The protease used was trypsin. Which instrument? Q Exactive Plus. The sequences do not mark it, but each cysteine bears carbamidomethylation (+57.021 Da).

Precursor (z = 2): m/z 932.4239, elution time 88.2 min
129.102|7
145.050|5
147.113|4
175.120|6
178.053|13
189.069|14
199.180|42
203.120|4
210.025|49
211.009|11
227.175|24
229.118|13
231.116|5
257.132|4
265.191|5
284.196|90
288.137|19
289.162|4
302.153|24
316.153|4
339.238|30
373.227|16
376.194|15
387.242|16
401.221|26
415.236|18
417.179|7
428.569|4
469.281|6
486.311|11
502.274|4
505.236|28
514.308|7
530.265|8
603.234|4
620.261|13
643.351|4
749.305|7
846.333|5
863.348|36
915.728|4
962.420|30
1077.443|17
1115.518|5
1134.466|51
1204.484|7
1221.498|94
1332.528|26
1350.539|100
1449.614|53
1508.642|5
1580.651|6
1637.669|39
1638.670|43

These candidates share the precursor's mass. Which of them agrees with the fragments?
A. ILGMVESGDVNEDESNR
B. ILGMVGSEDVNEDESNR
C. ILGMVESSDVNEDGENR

Option: A; peptide: ILGMVESGDVNEDESNR.

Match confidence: 99%
Fragment assignments: y1 at 175.120; GM internal at 189.069; a2 at 199.180; MV-CO internal at 203.120; b2 at 227.175; VE internal at 229.118; MV internal at 231.116; b3 at 284.196; GMV internal at 288.137; y2 at 289.162; LGM internal at 302.153; VES internal at 316.153; y3 at 376.194; a4 at 387.242; LGMV internal at 401.221; b4 at 415.236; GMVE internal at 417.179; a5 at 486.311; y4 at 505.236; b5 at 514.308; y5-NH3 at 603.234; y5 at 620.261; b6 at 643.351; y6 at 749.305; y7 at 863.348; y8 at 962.420; y9 at 1077.443; y10 at 1134.466; y11 at 1221.498; y12-H2O at 1332.528; y12 at 1350.539; y13 at 1449.614; y14 at 1580.651; y15 at 1637.669; y15 iso1 at 1638.670